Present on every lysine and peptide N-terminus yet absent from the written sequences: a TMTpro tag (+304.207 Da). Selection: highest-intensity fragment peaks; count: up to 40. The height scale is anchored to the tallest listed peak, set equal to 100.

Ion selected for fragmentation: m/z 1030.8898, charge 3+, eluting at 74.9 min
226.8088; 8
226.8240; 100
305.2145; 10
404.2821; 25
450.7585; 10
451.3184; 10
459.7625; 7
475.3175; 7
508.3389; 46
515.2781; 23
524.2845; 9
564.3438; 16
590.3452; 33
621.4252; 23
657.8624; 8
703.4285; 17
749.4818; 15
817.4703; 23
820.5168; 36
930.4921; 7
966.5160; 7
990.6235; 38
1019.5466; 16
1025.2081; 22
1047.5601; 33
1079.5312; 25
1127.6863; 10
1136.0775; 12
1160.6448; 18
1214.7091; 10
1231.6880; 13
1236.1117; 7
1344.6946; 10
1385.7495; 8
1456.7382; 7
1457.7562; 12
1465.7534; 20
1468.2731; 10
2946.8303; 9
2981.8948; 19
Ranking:
1) VADLNTEIATASEEQSHGIAQIGK (confident)
Modifications: only the fixed ones | Bonds covered: 17 of 23 | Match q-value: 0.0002 | Measured neutral mass: 3089.648 Da
Peaks accounted for:
mz,ion
305.2145,intact tag
404.2821,b1+
451.3184,y1+
475.3175,b2+
508.3389,y2+
564.3438,y8++
590.3452,b3+
621.4252,y3+
703.4285,b4+
749.4818,y4+
817.4703,b5+
820.5168,y5+
930.4921,y15++
990.6235,y7+
1025.2081,precursor-NH3+++
1047.5601,b7+
1079.5312,b18++
1127.6863,y8+
1136.0775,b19++
1160.6448,b8+
1214.7091,y9+
1231.6880,b9+
1385.7495,b11-H2O+

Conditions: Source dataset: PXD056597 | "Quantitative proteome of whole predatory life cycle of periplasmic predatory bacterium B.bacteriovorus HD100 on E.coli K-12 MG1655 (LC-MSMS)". Sample source (organism): Bdellovibrio bacteriovorus HD100. The study measures the proteome of the predatory bacterium Bdellovibrio bacteriovorus HD100 across its whole predatory life cycle on Escherichia coli K-12 MG1655 prey, sampling from 15 min to 7 h after mixing, plus attack-phase predator and prey-only controls. Each biological replicate (five in total) was TMTpro 18-plex labelled with a pooled reference, then fractionated at high pH before LC-MS/MS. Sample conditions: strain: HD100 and K-12 MG1655; material: cell pellet; genotype: wild type; medium: Ca/HEPES buffer. The digest was prepared with trypsin. MS/MS acquired on Orbitrap Fusion Lumos.